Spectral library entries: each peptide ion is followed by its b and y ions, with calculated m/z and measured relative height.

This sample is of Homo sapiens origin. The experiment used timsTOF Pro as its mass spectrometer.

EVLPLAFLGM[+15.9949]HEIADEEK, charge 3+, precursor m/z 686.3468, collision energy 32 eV
229.1183,515 [b2]
276.1554,460 [y2]
342.2024,902 [b3]
405.1980,330 [y3]
485.7274,297 [y8++]
520.2249,427 [y4]
552.3392,210 [b5]
587.7559,312 [y10++]
591.2620,308 [y5]
644.2979,515 [y11++]
704.3461,149 [y6]
717.8321,398 [y12++]
753.3506,1000 [y13++]
769.4078,254 [b14++]
809.8927,362 [y14++]
826.9213,272 [b15++]
833.3887,199 [y7]
858.4191,743 [y15++]
914.9611,478 [y16++]
970.4476,261 [y8]
1174.5045,156 [y10]
1287.5885,174 [y11]
1505.6941,290 [y13]

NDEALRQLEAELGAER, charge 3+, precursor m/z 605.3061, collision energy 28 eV
230.0771,845 [b2]
359.1198,354 [b3]
373.1956,912 [y7++]
375.1987,486 [y3]
414.2039,680 [b7++]
430.1569,652 [b4]
432.2201,343 [y4]
470.7460,646 [b8++]
535.2673,398 [b9++]
543.2409,851 [b5]
545.3042,503 [y5]
558.2882,663 [y10++]
570.7858,1000 [b10++]
635.3071,597 [b11++]
636.3387,585 [y11++]
674.3468,735 [y6]
692.8808,657 [y12++]
699.3420,580 [b6]
728.3994,359 [y13++]
745.3839,702 [y7]
755.8784,458 [b14++]
792.9207,773 [y14++]
827.4006,420 [b7]
850.4341,265 [y15++]
874.4265,1000 [y8]
940.4847,105 [b8]
987.5106,348 [y9]
1069.5272,359 [b9]
1140.5643,249 [b10]

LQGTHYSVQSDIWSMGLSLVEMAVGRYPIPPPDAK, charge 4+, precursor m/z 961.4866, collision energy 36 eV
507.7538,767 [b9++]
551.2698,425 [b10++]
608.7833,258 [b11++]
624.3351,275 [y6]
665.3253,497 [b12++]
756.4056,1000 [y14++]
758.3650,641 [b13++]
801.8810,419 [b14++]
834.4720,305 [y8]
870.4611,688 [y16++]
895.9120,599 [b16++]
952.4540,749 [b17++]
970.5192,455 [y18++]
995.9700,270 [b18++]
1027.0612,437 [y19++]
1055.5719,856 [y20++]
1101.5323,174 [b10]
1121.0922,425 [y21++]
1257.6478,293 [y23++]

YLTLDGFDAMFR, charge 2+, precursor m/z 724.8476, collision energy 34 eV
277.1547,441 [b2]
322.1874,131 [y2]
378.2024,252 [b3]
453.2278,337 [y3]
491.2864,222 [b4]
524.2650,418 [y4]
606.3134,144 [b5]
639.2919,337 [y5]
663.3348,141 [b6]
786.3604,173 [y6]
843.3818,500 [y7]
958.4088,1000 [y8]
1071.4928,386 [y9]
1127.5078,320 [b10]
1172.5405,232 [y10]
1285.6245,124 [y11]

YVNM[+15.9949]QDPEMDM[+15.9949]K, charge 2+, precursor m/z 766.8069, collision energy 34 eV
377.1819,397 [b3]
524.2173,511 [b4]
766.3110,967 [y6]
767.3029,1000 [b6]
881.3380,54 [y7]
1156.4319,446 [y9]

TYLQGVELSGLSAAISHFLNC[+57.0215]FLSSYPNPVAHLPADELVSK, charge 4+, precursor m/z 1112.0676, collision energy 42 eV
265.1183,1000 [b2]
378.2024,521 [b3]
506.2609,294 [b4]
563.2824,497 [b5]
662.3508,577 [b6]
791.3934,374 [b7]
793.9305,552 [y15++]
858.4567,270 [y8]
904.4775,350 [b8]
962.4942,577 [y18++]
991.5095,620 [b9]
1108.5997,810 [y10]
1229.6072,589 [y22++]

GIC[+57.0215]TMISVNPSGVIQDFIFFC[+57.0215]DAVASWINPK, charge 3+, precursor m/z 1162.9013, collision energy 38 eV
244.1656,558 [y2]
358.2085,333 [y3]
408.2242,378 [y7++]
471.2926,1000 [y4]
563.2316,417 [b5]
630.8057,526 [y11++]
657.3719,449 [y5]
676.3157,141 [b6]
744.4039,494 [y6]
763.3477,353 [b7]
777.8741,58 [y13++]
815.4410,244 [y7]
862.4161,436 [b8]
914.5094,314 [y8]
976.4590,365 [b9]
985.5466,192 [y9]
1100.5735,359 [y10]
1260.6041,256 [y11]
1406.1942,641 [y25++]
1557.7764,327 [b15]

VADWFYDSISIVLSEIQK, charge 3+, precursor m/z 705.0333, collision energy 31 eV
388.2554,96 [y3]
408.7449,938 [y7++]
472.2191,1000 [b4]
517.2980,623 [y4]
604.3301,702 [y5]
619.2875,631 [b5]
717.4141,974 [y6]
816.4825,491 [y7]
821.4404,79 [y14++]
897.3777,623 [b7]
914.4800,807 [y15++]
929.5666,631 [y8]
984.4098,807 [b8]
1016.5986,649 [y9]
1184.5259,579 [b10]
1331.7417,631 [y12]

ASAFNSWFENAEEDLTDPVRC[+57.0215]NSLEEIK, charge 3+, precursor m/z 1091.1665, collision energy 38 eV
377.1819,454 [b4]
491.2249,823 [b5]
574.7900,539 [y9++]
578.2569,1000 [b6]
780.8879,769 [y13++]
837.4300,231 [y14++]
894.9435,546 [y15++]
1023.9860,646 [y17++]
1040.4473,469 [b9]
1116.5261,69 [y19++]
1254.5815,161 [y21++]
1347.6212,769 [y22++]
1391.1372,92 [y23++]

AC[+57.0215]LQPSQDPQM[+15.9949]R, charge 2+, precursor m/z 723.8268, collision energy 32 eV
232.0750,547 [b2]
345.1591,264 [b3]
473.2177,977 [b4]
547.2657,1000 [y4]
662.2927,632 [y5]
900.3880,292 [b8]
974.4360,344 [y8]
1102.4946,429 [y9]

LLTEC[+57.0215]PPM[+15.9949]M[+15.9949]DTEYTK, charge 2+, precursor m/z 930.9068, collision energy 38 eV
328.2231,664 [b3]
411.2238,597 [y3]
457.2657,706 [b4]
540.2664,395 [y4]
617.2963,1000 [b5]
641.3141,605 [y5]
714.3491,588 [b6]
756.3410,807 [y6]
1220.4996,403 [b10]
1244.5173,924 [y10]